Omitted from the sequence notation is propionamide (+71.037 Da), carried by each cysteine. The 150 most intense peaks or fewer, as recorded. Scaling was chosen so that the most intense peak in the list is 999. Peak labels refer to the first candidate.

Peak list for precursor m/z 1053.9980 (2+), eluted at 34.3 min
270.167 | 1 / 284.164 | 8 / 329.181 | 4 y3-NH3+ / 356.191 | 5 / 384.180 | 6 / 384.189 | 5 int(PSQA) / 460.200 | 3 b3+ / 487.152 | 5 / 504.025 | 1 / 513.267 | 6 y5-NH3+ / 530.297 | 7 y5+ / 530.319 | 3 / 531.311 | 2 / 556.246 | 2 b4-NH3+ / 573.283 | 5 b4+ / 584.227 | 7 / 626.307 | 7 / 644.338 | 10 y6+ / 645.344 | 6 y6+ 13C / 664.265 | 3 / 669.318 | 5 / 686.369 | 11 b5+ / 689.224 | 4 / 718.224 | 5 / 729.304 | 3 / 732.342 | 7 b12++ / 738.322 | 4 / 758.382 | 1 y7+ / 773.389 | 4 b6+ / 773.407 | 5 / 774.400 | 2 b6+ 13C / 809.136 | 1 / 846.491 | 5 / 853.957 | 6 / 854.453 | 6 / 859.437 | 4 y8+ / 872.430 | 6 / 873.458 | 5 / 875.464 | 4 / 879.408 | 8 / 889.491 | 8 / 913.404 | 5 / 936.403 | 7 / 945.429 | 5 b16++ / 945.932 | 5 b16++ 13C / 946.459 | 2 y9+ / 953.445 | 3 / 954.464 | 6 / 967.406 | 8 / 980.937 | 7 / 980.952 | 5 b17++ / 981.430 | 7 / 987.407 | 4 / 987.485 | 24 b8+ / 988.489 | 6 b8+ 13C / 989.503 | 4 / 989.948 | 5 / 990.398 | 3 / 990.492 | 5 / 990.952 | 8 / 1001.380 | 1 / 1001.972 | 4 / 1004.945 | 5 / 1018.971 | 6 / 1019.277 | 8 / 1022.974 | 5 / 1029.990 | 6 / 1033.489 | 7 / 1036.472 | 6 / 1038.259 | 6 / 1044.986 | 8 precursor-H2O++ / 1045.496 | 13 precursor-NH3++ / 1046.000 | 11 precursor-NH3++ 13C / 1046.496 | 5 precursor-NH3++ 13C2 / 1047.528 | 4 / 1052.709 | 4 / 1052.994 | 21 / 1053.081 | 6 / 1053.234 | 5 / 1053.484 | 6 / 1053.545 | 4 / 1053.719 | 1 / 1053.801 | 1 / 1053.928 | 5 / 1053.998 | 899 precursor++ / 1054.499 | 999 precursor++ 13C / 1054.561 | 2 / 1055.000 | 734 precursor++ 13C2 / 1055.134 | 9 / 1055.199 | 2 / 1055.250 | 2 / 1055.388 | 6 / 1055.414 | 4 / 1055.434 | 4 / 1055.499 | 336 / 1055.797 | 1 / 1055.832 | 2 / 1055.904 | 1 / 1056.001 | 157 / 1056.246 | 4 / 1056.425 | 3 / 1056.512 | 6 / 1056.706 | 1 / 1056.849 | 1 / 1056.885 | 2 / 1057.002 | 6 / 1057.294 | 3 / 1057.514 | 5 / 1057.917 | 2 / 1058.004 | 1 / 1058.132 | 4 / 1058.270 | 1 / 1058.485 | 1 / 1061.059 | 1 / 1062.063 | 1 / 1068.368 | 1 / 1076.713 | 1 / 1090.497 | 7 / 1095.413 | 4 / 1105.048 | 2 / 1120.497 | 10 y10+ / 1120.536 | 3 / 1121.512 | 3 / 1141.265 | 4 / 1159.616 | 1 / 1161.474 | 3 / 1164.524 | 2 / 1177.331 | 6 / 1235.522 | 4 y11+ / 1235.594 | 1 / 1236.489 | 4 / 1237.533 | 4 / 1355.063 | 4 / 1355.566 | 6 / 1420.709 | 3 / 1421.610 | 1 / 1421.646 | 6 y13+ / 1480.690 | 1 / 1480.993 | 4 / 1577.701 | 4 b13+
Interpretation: CREILSVDCSTNNPSQAK
How sure: confident, 99%
Next best: none
Precursor error: -0.9 ppm; Matched intensity: 75%; Backbone bonds with an ion: 13 of 17; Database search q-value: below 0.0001

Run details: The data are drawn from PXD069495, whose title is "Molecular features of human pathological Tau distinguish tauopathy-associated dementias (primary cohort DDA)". The sample comes from Homo sapiens. Sample conditions: material: cerebral cortex; clinical group: Alzheimer disease; extract: sarkosyl-insoluble fraction. Enzyme used for proteolysis: trypsin. The data come from timsTOF Pro.